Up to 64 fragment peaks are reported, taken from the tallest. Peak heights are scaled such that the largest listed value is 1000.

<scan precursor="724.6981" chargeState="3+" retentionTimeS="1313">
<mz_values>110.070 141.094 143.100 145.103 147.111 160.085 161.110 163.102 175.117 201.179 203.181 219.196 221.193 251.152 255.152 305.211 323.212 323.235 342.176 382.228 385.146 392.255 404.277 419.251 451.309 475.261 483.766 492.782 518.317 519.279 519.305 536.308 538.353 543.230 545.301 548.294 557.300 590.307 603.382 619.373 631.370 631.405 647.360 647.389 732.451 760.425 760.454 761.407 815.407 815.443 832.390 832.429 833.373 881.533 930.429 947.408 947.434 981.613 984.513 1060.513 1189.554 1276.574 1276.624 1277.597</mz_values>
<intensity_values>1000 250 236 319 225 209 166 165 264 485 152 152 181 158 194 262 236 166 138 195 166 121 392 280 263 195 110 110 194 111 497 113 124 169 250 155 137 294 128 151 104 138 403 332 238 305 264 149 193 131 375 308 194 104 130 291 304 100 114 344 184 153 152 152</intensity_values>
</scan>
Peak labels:
  110.070 Imm-H
  519.305 b2
  647.360 b3
  404.277 b1
  832.390 y7
  760.454 b4
  175.117 y1
  305.211 tag ion
  732.451 a4
  548.294 b7-H2O 2+
  619.373 a3
  342.176 y3-NH3
  557.300 b7 2+
  492.782 b6 2+
  483.766 b6-H2O 2+
Best hit: (+304.21)-VDQLHSEINGTEWSPR
Posterior probability: 98%
PTMs: an iTRAQ 8-plex tag on the N-terminus
Monoisotopic mass: 2171.0914 Da
Precursor error: -8.7 ppm
Explained intensity: 32%
Bonds covered: 8 of 15
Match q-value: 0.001
Neutral mass: 2171.072 Da
Stretches of unproven order: H5-S6, I8-N9, G10-P15

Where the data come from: The sample was sourced from Arachis hypogaea. Experimental condition: run type: fraction series; material: shell; extract: high-pH reversed-phase peptide fraction; itraq channels: mixed treatment conditions. For digestion, trypsin was used. Spectra were acquired on TripleTOF 5600.